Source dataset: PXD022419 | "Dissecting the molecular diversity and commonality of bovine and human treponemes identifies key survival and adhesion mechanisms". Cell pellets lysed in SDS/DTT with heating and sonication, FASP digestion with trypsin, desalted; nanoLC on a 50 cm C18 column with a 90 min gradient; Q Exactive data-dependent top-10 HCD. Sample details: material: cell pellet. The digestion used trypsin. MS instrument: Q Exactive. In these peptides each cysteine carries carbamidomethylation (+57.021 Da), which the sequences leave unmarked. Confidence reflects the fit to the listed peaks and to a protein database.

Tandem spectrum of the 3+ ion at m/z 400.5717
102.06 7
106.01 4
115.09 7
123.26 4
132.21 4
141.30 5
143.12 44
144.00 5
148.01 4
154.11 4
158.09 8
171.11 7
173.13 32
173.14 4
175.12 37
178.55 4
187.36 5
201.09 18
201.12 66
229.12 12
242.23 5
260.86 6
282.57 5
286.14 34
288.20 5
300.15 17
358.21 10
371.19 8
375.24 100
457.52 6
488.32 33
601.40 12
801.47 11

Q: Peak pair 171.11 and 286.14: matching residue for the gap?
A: Subtraction gives 115.03, which matches the residue mass of aspartate (D) (115.03).

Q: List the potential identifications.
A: AVDLAELISIR - 99%

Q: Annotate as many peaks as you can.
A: imm(E) (102.06) | a2 (143.12) | y1-17 (158.09) | b2 (171.11) | IS-28 internal (173.13) | y1 (175.12) | AE internal (201.09) | IS internal (201.12) | DL internal (229.12) | b3 (286.14) | y2 (288.20) | DLA internal (300.15) | y3-17 (358.21) | y3 (375.24) | y4 (488.32) | y5 (601.40) | y7 (801.47)

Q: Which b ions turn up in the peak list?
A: b2 and b3.

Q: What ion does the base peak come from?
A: m/z 375.24 is identified as y3, representing the last 3 residues (SIR), charge 1+.